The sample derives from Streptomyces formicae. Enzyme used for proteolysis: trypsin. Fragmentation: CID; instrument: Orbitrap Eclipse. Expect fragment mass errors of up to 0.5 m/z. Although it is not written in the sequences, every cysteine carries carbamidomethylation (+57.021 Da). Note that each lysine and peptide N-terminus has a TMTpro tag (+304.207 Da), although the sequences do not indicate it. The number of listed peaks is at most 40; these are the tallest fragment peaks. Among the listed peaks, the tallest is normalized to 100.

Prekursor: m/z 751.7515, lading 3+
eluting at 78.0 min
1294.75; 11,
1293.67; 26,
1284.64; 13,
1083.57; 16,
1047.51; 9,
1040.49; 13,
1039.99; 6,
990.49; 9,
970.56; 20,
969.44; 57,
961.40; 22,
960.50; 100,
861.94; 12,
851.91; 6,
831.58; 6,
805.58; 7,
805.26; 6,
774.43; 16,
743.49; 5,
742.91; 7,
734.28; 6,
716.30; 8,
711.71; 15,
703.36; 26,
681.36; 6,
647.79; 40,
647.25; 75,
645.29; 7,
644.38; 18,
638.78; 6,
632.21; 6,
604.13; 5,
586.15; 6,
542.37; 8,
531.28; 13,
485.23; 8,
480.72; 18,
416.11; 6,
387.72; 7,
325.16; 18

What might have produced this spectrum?
EVVAAGEPLNPEVIEQVR - 99%

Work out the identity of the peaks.
y4: 531.28
y5: 644.38
y6: 743.49
y8: 969.44
y8 2+: 485.23
y9: 1083.57
y9 2+: 542.37
y11: 1293.67
y11 2+: 647.25
y12 2+: 711.71
b3: 632.21
b4: 703.36
b5: 774.43
b5 2+: 387.72
b6: 831.58
b7: 960.50
b7 2+: 480.72
b10: 1284.64
b13 2+: 805.58
b14 2+: 861.94
b16 2+: 990.49
b17 2+: 1039.99
y16-H2O 2+: 851.91
y5 isotope: 645.29
b7 isotope: 961.40
y8 isotope: 970.56
y11 isotope: 1294.75

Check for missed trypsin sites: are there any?
No site was missed.

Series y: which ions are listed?
y4, y5, y6, y8, y9, y11 and y12.

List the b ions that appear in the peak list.
b3, b4, b5, b6, b7, b10, b13, b14, b16 and b17.